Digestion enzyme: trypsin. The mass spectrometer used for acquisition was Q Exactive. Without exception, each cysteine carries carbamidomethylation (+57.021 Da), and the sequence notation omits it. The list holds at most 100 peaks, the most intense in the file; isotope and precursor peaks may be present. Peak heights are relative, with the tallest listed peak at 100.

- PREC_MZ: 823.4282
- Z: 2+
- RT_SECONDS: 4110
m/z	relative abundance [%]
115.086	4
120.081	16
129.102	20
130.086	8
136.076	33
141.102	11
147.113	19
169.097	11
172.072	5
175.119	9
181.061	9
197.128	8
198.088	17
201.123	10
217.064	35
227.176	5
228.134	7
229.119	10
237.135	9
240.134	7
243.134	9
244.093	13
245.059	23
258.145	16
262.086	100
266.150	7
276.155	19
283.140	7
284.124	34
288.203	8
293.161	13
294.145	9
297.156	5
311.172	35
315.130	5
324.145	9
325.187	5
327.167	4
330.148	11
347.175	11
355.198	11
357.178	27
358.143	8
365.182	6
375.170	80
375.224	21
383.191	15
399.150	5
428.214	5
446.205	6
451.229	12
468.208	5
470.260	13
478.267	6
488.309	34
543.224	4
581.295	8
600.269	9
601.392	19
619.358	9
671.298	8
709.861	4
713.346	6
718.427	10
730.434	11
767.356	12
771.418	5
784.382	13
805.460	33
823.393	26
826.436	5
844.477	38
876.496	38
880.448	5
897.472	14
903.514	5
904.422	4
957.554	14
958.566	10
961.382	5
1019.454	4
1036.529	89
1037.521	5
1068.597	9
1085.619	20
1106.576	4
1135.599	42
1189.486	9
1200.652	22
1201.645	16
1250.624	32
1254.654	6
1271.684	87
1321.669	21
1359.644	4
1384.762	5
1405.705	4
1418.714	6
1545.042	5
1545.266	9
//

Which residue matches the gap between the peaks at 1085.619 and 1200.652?
The step is 115.033; aspartate (D) has residue mass 115.027 and matches it.

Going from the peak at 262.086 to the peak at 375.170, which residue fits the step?
They sit 113.084 apart, and that matches leucine or isoleucine (L/I) (residue mass 113.084).

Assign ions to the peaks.
b2 = 262.09; y11 = 1271.68; b3 = 375.17; y7 = 844.48; b3-CH4SO = 311.17; y4 = 488.31; int. DQI = 357.18; b2-NH3 = 245.06; y10 = 1200.65; y3 = 375.22; y9 = 1085.62; y1-H2O = 129.10; y2 = 276.16; y5 = 601.39; y1 = 147.11; b2-CH4SO = 198.09; y2-H2O = 258.15; y10 M+1 = 1201.65; y8 = 957.55; int. INEL = 470.26; y6 = 730.43; a3 = 347.18; y9-NH3 = 1068.60; b3-NH3 = 358.14; y1-NH3 = 130.09; b4 = 446.21; y11-NH3 = 1254.65; y12 = 1384.76; int. IADQ = 428.21; int. ADQ = 315.13; b5-H2O = 543.22

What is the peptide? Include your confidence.
1. M(+15.99)NIADQINELLVEK (near certain)